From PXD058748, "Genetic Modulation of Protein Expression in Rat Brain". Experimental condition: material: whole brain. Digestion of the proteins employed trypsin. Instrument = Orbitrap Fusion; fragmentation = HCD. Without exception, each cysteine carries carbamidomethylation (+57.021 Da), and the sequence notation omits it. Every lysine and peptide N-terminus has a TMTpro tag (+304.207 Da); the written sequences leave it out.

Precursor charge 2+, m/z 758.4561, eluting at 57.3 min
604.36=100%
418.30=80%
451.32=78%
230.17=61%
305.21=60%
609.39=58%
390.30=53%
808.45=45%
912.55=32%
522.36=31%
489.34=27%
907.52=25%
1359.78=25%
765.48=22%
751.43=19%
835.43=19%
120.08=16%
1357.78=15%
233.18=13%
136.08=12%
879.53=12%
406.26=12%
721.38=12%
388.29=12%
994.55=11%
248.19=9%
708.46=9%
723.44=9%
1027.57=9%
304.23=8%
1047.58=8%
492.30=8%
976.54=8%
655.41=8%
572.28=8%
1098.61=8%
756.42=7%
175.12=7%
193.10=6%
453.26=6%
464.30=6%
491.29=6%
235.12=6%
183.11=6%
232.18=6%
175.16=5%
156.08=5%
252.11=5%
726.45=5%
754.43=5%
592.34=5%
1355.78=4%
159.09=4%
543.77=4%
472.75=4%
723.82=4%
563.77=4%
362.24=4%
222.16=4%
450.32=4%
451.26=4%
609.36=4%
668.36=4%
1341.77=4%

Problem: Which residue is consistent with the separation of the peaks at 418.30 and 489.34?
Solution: Measured gap 71.04 versus residue mass 71.04: a match to alanine (A).

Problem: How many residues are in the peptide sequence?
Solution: 9 residues.

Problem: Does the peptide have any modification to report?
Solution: No modifications to list.

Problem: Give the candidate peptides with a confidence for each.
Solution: LADFGVSAK (0.99)

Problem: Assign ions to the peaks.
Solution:
451.32 → y(1)
522.36 → y(2)
609.39 → y(3)
708.46 → y(4)
765.48 → y(5)
912.55 → y(6)
1027.57 → y(7)
1098.61 → y(8)
418.30 → b(1)
489.34 → b(2)
604.36 → b(3)
751.43 → b(4)
808.45 → b(5)
907.52 → b(6)
994.55 → b(7)
976.54 → b(7)-H2O
1047.58 → b(8)-H2O
390.30 → a(1)
723.44 → a(4)
879.53 → a(6)
120.08 → immonium F
305.21 → intact tag

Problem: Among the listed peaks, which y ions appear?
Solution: y1, y2, y3, y4, y5, y6, y7 and y8.